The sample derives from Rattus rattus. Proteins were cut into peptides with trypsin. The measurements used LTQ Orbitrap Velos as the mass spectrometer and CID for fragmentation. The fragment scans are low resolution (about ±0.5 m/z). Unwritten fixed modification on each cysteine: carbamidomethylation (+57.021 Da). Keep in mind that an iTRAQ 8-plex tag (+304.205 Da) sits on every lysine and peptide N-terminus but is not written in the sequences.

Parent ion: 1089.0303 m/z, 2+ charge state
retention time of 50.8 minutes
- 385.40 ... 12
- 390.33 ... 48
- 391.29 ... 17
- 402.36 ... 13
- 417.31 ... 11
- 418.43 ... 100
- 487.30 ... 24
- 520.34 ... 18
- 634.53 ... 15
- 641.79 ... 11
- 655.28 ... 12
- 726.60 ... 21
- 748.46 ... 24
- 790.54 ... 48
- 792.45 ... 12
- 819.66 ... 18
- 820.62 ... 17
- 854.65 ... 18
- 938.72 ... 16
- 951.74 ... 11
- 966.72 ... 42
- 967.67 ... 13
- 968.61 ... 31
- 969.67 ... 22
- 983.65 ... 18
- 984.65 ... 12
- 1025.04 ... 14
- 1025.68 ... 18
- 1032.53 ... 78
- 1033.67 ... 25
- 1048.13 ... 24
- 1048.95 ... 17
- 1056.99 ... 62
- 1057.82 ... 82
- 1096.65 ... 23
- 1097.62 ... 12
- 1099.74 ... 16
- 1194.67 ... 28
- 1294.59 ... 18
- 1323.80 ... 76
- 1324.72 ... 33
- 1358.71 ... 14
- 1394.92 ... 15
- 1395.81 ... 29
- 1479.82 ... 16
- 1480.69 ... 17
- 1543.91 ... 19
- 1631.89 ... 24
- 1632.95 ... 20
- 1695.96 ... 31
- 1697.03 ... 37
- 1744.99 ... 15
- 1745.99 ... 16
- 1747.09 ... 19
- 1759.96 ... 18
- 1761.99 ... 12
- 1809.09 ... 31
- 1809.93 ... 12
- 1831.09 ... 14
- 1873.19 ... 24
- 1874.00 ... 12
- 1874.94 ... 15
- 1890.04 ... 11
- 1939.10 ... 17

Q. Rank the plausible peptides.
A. LSENAFDLEAM[+15.9949]SM[+15.9949]LNR (high)

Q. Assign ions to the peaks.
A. 385.40 [y(3)-NH3] | 390.33 [a(1)] | 402.36 [y(3)] | 418.43 [b(1)] | 634.53 [b(3)] | 748.46 [b(4)] | 819.66 [b(5)] | 938.72 [a(6)] | 966.72 [b(6)] | 967.67 [b(6) isotope] | 983.65 [y(8)] | 984.65 [y(8) isotope] | 1096.65 [y(9)] | 1097.62 [y(9) isotope] | 1194.67 [b(8) or y(10)-NH3] | 1323.80 [b(9)] | 1324.72 [b(9) isotope] | 1358.71 [y(11)] | 1394.92 [b(10)] | 1543.91 [y(13)] | 1759.96 [y(15)]

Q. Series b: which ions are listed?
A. b1, b3, b4, b5, b6, b9 and b10.

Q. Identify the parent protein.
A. Protein SON (Son, F1MAQ7, Rattus norvegicus), residues 2257 to 2272.

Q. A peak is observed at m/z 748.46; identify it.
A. m/z 748.46 is b(4): the first 4 residues (LSEN), charge 1+.

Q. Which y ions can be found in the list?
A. y3, y8, y9, y11, y13 and y15.